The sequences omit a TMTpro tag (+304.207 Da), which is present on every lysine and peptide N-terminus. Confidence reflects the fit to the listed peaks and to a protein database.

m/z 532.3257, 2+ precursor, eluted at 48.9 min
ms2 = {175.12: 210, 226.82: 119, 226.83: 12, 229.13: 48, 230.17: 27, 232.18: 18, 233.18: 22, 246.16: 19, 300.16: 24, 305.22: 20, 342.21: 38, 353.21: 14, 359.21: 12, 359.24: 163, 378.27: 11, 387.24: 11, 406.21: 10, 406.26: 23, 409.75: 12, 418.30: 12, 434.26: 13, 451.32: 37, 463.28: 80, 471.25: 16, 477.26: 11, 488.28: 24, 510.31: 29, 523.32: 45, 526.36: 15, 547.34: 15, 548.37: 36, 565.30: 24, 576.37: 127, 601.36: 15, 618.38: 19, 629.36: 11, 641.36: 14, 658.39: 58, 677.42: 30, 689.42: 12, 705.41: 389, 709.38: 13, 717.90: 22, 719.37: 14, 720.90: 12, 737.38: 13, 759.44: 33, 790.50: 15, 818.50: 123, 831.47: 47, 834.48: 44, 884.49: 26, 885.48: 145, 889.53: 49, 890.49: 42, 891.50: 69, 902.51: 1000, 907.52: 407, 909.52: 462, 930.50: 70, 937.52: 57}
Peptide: TGIELAR
Conf.: 99%
Chemical formula: C40[13C]7H83N11[15N]2O14 | Monoisotopic mass: 1062.6358 Da | Mass error: +1.0 ppm | Bonds covered: 6 of 6 | Source protein: Penicillin-binding protein (Bd2460, Q6MKD9) | Protein positions: 424-430 | Taxon: Bdellovibrio bacteriovorus | Observed mass: 1062.637 Da | Order taken from the database: none
Peak identities: 175.12 y1; 229.13 y2-NH3; 246.16 y2; 300.16 internal GIE; 305.22 tag ion; 342.21 y3-NH3; 359.24 y3; 378.27 a1; 406.26 b1; 463.28 b2; 471.25 y4-NH3; 488.28 y4; 523.32 prec-H2O++; 548.37 a3; 576.37 b3; 601.36 y5; 641.36 y6-NH3; 658.39 y6; 677.42 a4; 705.41 b4; 790.50 a5; 818.50 b5; 889.53 b6

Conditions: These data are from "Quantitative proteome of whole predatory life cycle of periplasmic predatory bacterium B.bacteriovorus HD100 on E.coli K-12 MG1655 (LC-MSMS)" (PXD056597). The sample originates from Bdellovibrio bacteriovorus HD100. The study measures the proteome of the predatory bacterium Bdellovibrio bacteriovorus HD100 across its whole predatory life cycle on Escherichia coli K-12 MG1655 prey, sampling from 15 min to 7 h after mixing, plus attack-phase predator and prey-only controls. Each biological replicate (five in total) was TMTpro 18-plex labelled with a pooled reference, then fractionated at high pH before LC-MS/MS. The proteins underwent trypsin digestion. These spectra were measured on Orbitrap Fusion Lumos.